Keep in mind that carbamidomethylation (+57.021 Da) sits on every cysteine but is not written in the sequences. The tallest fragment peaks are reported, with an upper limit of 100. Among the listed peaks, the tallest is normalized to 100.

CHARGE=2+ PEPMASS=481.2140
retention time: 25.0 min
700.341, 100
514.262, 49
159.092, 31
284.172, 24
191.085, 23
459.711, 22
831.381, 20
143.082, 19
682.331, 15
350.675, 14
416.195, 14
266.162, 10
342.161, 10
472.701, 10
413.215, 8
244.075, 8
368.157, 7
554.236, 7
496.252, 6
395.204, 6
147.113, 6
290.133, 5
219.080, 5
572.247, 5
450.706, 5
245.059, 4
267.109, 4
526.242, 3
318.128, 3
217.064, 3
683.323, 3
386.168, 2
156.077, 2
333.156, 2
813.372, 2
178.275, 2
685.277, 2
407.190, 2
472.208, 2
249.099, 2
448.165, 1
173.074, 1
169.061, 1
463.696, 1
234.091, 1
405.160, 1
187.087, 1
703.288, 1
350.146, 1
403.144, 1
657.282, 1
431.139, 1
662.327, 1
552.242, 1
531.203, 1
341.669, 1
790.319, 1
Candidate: (carb)-SMWTEHK
Match confidence: 90%
Mods: carbamylation on the N-terminus | Formula: C41H60N12O13S | Share of listed intensity explained: 76% | Backbone bonds with an ion: 6 of 6 | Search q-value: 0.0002
Peak identities: 700.34: y5; 514.26: y4; 159.09: imm. W; 284.17: y2; 831.38: y6; 682.33: y5-H2O; 350.68: y5^2; 416.20: y6^2; 266.16: y2-H2O; 342.16: y5-NH3^2; 472.70: precursor-NH3^2; 413.22: y3; 244.08: b2-H2O; 368.16: int(TEH); 554.24: int(WTEH); 496.25: y4-H2O; 395.20: y3-H2O; 147.11: y1; 290.13: int(MW-CO); 267.11: int(EH); 318.13: int(MW); 813.37: y6-H2O; 407.19: y6-H2O^2; 472.21: precursor-H2O^2; 249.10: int(EH-H2O); 448.17: b3; 234.09: a2; 350.15: int(TEH-H2O); 531.20: b4-H2O; 341.67: y5-H2O^2

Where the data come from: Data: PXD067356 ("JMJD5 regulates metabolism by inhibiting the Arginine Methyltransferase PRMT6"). Species in the dataset: Homo sapiens and Mus musculus. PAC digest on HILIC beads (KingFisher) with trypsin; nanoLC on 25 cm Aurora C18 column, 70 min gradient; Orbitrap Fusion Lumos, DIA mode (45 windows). Sample details: genotype: JMJD5 wild type. The sample was digested using trypsin. Data were collected with HCD fragmentation on Orbitrap Fusion Lumos.